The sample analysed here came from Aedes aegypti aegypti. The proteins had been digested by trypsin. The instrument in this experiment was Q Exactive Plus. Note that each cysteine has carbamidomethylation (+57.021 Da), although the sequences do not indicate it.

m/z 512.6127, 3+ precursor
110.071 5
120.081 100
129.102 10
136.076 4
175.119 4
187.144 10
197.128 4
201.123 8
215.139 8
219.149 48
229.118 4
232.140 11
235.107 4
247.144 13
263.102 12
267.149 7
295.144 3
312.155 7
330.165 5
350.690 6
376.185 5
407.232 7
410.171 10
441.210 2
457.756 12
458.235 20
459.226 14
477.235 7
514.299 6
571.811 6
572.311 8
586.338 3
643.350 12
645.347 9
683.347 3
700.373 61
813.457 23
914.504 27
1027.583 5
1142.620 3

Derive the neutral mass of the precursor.
Multiplying (m/z − 1.00728) by 3 gives a neutral mass of 1534.816 Da.

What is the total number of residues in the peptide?
14 residues long.

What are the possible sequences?
VFFDITIGGKPEGR, probability 0.99

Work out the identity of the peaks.
120.08: immonium F
175.12: y1
187.14: int(IT-CO)
197.13: int(IT-H2O)
201.12: int(DI-CO)
215.14: int(IT)
219.15: a2
229.12: int(DI)
232.14: y2
235.11: int(FD-CO)
247.14: b2
263.10: int(FD)
267.15: int(FF-CO)
295.14: int(FF)
312.16: int(DIT-H2O)
330.17: int(DIT)
350.69: y7²⁺
376.19: int(FDI)
407.23: y8²⁺
410.17: int(FFD)
441.21: y4-NH3
457.76: y9²⁺
458.24: y4
477.24: int(FDIT)
514.30: y10²⁺
571.81: y11²⁺
572.31: y11²⁺+i
643.35: y6
645.35: y12²⁺
683.35: y7-NH3
700.37: y7
813.46: y8
914.50: y9
1027.58: y10
1142.62: y11

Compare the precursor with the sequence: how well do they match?
m/z (calc) = 512.6121; error = +1.2 ppm.

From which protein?
Peptidyl-prolyl cis-trans isomerase (AaeL_AAEL013279, Q16JN0), residues 26 to 39.